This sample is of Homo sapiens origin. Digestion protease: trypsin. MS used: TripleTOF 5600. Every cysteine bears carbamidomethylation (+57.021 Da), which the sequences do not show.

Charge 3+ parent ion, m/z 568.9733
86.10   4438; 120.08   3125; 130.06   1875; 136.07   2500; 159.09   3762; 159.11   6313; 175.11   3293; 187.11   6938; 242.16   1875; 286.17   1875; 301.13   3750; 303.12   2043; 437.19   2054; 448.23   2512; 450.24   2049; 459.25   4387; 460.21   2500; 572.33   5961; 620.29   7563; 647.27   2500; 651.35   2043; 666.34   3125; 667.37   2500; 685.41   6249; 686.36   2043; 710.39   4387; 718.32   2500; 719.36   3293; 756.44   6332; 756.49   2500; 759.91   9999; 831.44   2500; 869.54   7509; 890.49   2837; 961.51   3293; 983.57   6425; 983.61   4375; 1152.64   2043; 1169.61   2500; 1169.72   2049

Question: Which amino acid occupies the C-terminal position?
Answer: R, that is, arginine.

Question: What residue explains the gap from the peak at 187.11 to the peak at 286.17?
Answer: The difference is 99.06, which corresponds to valine (V), residue mass 99.07.

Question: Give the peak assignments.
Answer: 459.25 is y_3, 572.33 is y_4, 685.41 is y_5, 756.44 is y_6, 869.54 is y_7, 983.57 is y_8, 710.39 is y_11^2, 759.91 is y_12^2, 187.11 is b_2, 286.17 is b_3, 1152.64 is y_9-NH3, 159.11 is a_2, 86.10 is imm(L/I), 136.07 is imm(Y), 159.09 is imm(W)

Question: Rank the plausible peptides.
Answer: SVVSYWNLALIFHR
ID confidence: 99%

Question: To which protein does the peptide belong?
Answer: RANBP2-like and GRIP domain-containing protein 1 (RGPD1, P0DJD0), residues 667 to 680; number of other genes with the same peptide: 6.

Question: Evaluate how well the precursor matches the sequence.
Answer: Against the calculated m/z of 568.9789, the error is -9.8 ppm.

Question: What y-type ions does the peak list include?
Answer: y3, y4, y5, y6, y7, y8, y11 and y12.

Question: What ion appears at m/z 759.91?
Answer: The ion y_12^2 gives the peak at m/z 759.91; it corresponds to the last 12 residues (VSYWNLALIFHR), charge 2+.